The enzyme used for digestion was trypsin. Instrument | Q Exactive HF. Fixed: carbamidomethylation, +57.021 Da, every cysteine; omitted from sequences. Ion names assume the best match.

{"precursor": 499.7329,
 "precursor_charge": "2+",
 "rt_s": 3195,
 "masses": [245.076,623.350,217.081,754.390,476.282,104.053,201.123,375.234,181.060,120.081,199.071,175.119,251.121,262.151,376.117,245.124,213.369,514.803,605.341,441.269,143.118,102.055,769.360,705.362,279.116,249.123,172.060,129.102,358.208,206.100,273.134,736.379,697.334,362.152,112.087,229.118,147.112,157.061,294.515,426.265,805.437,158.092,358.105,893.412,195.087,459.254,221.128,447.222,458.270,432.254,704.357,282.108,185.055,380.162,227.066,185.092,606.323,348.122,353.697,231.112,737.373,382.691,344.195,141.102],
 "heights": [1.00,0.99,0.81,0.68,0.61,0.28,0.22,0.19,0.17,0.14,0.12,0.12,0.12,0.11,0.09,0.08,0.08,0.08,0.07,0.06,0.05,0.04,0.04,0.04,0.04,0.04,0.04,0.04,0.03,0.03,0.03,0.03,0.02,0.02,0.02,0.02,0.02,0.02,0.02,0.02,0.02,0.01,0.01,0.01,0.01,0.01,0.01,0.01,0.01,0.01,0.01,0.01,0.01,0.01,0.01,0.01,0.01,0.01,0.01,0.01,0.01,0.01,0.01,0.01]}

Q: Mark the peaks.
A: 175.119 is y1 +R, 262.151 is y2 +S, 375.234 is y3 +L, 476.282 is y4 +T, 623.350 is y5 +F, 754.390 is y6 +M, 245.076 is b2 +DE, 376.117 is b3 +M, 158.092 is y1-NH3, 245.124 is y2-NH3, 358.208 is y3-NH3, 458.270 is y4-H2O, 459.254 is y4-NH3, 605.341 is y5-H2O, 606.323 is y5-NH3, 736.379 is y6-H2O, 227.066 is b2-H2O, 358.105 is b3-H2O, 217.081 is a2, 348.122 is a3, 201.123 is internal LS, 221.128 is internal FT-CO, 231.112 is internal FT-H2O, 249.123 is internal FT, 251.121 is internal MF-CO, 279.116 is internal MF, 362.152 is internal MFT-H2O, 380.162 is internal MFT, 102.055 is Imm-E, 104.053 is Imm-M, 112.087 is Imm-R-NH3, 120.081 is Imm-F

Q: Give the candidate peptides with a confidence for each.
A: {"DEMFTLSR": 0.99}

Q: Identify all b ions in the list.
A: b2 and b3.

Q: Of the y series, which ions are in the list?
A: y1, y2, y3, y4, y5 and y6.

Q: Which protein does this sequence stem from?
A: Myosin-14 (Myh14, Q6URW6), residues 1690 to 1697.

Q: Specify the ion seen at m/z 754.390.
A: The peak at m/z 754.390 is assigned to y6, which represents the last 6 residues (MFTLSR), charge 1+.